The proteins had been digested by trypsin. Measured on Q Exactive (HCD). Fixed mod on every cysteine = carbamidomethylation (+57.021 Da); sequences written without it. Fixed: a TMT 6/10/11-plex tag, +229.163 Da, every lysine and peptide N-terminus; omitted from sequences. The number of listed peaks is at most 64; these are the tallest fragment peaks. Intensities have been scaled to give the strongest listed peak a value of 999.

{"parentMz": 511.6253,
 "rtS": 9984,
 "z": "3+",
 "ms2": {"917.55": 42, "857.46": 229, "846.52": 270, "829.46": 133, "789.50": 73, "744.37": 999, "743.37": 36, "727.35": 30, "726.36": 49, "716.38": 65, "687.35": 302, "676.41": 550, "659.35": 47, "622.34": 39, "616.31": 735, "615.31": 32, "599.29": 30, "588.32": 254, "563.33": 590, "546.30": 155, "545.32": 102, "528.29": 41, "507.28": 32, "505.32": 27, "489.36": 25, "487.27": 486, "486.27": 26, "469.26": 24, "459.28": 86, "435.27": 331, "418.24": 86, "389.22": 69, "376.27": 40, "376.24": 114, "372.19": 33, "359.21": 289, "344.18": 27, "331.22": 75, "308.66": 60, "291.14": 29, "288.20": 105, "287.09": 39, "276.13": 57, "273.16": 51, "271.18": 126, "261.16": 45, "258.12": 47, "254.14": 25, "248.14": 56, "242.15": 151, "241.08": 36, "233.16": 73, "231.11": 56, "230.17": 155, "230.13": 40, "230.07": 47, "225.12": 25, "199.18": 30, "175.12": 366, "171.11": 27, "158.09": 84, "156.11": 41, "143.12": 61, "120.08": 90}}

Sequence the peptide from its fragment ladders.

The precursor at m/z 511.6253 with charge 3+ has a neutral mass of 1531.854 Da.

With water plus a proton (19.018) as the starting point, the y ladder from the C-terminus reads:
y1 175.12: +156.10 = R
y2 288.20: +113.08 = L/I
y3 435.27: +147.07 = F
y4 563.33: +128.06 = Q
y5 676.41: +113.08 = L/I
y6 789.50: +113.09 = L/I
y7 846.52: +57.02 = G
y8 917.55: +71.03 = A
MH+ exceeds the last y ion by 615.31, corresponding to a gap, not read here

b series, N-terminal residue first, counted from a proton (1.007):
b1 359.21: +358.20 = E with the terminal +229.16
b2 487.27: +128.06 = Q
b3 616.31: +129.04 = E
b4 687.35: +71.04 = A
b5 744.37: +57.02 = G
b6 857.46: +113.09 = L/I

Result: EQEAGLLQFLR, 1531.856 Da (calculated). The ladders do not distinguish L from I.

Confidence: 99%
Labelled peaks: {"F immonium": 120.08, "internal GL-CO": 143.12, "y1-NH3": 158.09, "internal GL": 171.11, "y1": 175.12, "cleaved tag": 230.17, "internal FL-CO": 233.16, "internal LQ": 242.15, "internal QF-CO": 248.14, "internal FL": 261.16, "y2-NH3": 271.18, "internal QF": 276.13, "y2": 288.20, "a1": 331.22, "b1": 359.21, "internal LQF": 389.22, "y3-NH3": 418.24, "y3": 435.27, "b2-H2O": 469.26, "b2": 487.27, "y4-H2O": 545.32, "y4-NH3": 546.30, "y4": 563.33, "a3": 588.32, "b3-NH3": 599.29, "b3": 616.31, "y5": 676.41, "b4": 687.35, "a5": 716.38, "b5-H2O": 726.36, "b5-NH3": 727.35, "b5": 744.37, "y6": 789.50, "a6": 829.46, "y7": 846.52, "b6": 857.46, "y8": 917.55}